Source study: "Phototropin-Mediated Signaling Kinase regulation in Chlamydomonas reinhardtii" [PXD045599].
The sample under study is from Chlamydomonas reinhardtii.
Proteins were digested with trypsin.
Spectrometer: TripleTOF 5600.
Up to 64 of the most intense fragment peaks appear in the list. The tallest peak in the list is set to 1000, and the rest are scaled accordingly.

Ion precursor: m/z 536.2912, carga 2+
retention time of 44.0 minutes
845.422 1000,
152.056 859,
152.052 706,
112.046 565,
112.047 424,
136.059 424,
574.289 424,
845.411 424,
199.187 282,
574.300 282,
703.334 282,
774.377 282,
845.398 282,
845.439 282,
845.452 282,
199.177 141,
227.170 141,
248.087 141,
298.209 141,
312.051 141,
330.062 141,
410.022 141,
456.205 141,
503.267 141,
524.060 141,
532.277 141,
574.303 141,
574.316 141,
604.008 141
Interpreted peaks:
ion	m/z
y(4)	503.267
y(5)	574.289
y(6)	703.334
y(7)	774.377
y(8)	845.411
b(3)	298.209
a(2)	199.177
Ranking: {"LLAAEAEAQR": "99%"}
Modified residues: none; Calculated mass: 1070.5720 Da; Share of listed intensity explained: 21%; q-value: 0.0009